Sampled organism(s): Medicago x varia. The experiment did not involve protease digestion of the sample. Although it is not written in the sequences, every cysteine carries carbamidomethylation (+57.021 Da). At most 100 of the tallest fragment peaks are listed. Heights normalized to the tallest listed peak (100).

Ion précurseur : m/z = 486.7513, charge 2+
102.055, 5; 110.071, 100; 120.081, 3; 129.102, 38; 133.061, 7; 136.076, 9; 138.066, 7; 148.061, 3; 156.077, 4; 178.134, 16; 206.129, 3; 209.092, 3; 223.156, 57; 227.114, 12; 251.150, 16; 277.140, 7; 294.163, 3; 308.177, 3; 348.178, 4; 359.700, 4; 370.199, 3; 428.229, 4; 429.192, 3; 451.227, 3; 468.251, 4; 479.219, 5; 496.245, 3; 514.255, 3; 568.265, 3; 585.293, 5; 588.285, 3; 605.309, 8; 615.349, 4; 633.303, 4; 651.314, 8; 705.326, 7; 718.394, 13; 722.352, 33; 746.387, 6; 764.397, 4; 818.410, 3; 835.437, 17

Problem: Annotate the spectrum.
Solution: H immonium 110.07 | a2+ 223.16 | y6+ 722.35 | y7+ 835.44 | b2+ 251.15 | a6+ 718.39 | y2+ 227.11 | y6-NH3+ 705.33 | b6+ 746.39 | y5+ 585.29 | b5+ 615.35 | b3-H2O+ 370.20 | y5-NH3+ 568.27 | y4+ 429.19 | b5++ 308.18 | int(HRAM) 496.25 | y7-NH3+ 818.41

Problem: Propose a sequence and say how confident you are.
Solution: HIHRAMHA
How sure: high